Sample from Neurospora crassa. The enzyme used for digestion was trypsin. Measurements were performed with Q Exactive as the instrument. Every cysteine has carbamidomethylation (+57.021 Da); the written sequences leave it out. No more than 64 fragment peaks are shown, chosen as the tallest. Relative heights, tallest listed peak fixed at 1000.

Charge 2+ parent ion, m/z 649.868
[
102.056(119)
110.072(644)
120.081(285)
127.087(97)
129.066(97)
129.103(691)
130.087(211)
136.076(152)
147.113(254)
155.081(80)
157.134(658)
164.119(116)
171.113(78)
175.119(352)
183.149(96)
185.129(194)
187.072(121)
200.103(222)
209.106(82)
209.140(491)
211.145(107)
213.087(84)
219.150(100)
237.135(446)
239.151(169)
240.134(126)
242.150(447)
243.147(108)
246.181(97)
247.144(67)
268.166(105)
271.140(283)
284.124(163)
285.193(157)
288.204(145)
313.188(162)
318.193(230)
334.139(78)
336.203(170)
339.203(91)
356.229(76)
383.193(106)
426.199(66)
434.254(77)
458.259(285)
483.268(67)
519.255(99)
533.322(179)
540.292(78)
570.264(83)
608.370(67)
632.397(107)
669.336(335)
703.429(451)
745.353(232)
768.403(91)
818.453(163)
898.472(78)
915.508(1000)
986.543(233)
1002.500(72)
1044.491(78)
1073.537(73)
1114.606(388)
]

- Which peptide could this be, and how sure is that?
  AIGAAPDAVVMKR (confidence 99%)

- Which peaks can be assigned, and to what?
  y(1) (175.119); y(3) (434.254); y(4) (533.322); y(5) (632.397); y(6) (703.429); y(7) (818.453); y(8) (915.508); y(8) 2+ (458.259); y(9) (986.543); y(11) (1114.606); b(2) (185.129); b(3) (242.150); b(4) (313.188); y(8)-NH3 (898.472); a(2) (157.134); a(4) (285.193); GAA internal (200.103); AAP internal (240.134); APD internal (284.124); PDAV internal (383.193)

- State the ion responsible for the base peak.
  The signal at m/z 915.508 corresponds to y(8), namely the last 8 residues (PDAVVMKR), charge 1+.

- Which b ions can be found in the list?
  b2, b3 and b4.

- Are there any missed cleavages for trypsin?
  1 found, after K12.